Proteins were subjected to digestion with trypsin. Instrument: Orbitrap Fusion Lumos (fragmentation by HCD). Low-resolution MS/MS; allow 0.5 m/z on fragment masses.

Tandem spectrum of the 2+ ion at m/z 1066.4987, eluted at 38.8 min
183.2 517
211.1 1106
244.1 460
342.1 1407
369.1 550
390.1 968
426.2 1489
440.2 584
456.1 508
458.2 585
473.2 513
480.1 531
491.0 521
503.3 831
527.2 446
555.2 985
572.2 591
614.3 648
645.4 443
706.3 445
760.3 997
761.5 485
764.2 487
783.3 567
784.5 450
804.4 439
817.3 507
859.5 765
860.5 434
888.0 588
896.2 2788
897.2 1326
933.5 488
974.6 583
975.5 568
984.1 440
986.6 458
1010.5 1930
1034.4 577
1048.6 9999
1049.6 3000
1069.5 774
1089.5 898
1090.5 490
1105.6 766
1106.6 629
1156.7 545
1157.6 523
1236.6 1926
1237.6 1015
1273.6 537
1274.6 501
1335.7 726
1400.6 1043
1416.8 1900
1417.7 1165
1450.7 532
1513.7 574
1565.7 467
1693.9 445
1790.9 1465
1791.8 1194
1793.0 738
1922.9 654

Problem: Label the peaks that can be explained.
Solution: {"y3": 390.1, "y4": 503.3, "y6": 760.3, "y7": 859.5, "y8": 974.6, "y9": 1089.5, "y10": 1236.6, "y11": 1335.7, "y14": 1693.9, "y15": 1790.9, "b2": 211.1, "b3": 342.1, "b11": 1273.6, "y5-NH3": 614.3, "a2": 183.2, "y15^2 or b8": 896.2, "y6 iso1": 761.5, "y7 iso1": 860.5, "y9 iso1": 1090.5, "y10 iso1": 1237.6, "b11 iso1": 1274.6, "y15 iso1": 1791.8}

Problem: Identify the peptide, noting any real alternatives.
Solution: IPMPEDNVFDDVEQLNEK 99%

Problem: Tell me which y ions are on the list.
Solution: y3, y4, y6, y7, y8, y9, y10, y11, y14 and y15.

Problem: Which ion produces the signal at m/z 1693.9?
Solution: The peak at m/z 1693.9 is the ion y14, which here means the last 14 residues (EDNVFDDVEQLNEK), charge 1+.

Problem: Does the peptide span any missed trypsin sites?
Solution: No missed cleavages.

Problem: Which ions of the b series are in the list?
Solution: b2, b3 and b11.